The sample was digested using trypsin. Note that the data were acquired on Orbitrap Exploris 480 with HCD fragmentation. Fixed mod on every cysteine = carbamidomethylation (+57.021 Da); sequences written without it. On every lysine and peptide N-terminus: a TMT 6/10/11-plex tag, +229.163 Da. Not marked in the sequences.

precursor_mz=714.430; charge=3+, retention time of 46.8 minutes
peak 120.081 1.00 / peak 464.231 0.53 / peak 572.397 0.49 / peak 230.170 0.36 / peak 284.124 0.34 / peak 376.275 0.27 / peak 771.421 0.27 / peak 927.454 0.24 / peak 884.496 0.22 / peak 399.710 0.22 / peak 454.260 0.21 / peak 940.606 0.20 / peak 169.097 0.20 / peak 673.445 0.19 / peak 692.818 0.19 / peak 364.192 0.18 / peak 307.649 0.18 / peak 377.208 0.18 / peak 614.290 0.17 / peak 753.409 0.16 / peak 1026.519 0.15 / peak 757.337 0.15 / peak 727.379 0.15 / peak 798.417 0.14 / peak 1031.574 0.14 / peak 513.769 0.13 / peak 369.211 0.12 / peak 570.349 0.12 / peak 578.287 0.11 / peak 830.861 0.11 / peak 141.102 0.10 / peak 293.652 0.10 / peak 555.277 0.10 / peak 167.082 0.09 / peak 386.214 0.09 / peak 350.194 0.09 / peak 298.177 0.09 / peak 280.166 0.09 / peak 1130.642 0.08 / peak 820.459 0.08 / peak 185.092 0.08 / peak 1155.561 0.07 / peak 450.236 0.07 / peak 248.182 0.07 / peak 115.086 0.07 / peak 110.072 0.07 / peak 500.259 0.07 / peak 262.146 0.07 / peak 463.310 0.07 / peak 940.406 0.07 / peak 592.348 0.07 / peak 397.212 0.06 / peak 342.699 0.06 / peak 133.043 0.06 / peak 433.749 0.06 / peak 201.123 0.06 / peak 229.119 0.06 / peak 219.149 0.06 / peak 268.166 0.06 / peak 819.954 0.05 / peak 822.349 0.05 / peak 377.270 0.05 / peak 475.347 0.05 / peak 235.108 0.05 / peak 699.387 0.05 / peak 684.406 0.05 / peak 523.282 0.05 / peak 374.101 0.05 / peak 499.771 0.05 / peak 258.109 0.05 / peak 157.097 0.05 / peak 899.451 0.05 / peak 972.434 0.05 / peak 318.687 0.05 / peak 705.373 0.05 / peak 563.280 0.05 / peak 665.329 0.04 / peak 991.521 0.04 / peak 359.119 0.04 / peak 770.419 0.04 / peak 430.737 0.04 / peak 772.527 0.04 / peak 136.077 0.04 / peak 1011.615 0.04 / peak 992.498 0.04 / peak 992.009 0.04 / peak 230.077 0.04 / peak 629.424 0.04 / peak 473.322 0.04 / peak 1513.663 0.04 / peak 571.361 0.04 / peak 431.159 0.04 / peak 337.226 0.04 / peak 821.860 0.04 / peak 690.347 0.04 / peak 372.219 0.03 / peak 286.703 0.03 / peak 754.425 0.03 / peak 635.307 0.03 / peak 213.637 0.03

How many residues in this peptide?
It has 17 residues.

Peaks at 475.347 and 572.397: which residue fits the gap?
Gap 97.050: proline (P), residue mass 97.053.

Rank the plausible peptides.
GSPVNSLFVAPAVTPVK 99%

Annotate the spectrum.
120.081	imm F
230.170	intact tag
268.166	VAP internal
280.166	VTP-18 internal
286.703	y3(2+)
298.177	VTP internal
337.226	y4(2+)
369.211	PAVT internal
376.275	y1
475.347	y2
570.349	b4
572.397	y3
673.445	y4
753.409	b6-18
771.421	b6
884.496	b7
940.606	y7
1031.574	b8
1130.642	b9

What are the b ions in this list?
b4, b6, b7, b8 and b9.

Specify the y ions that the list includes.
y1, y2, y3, y4 and y7.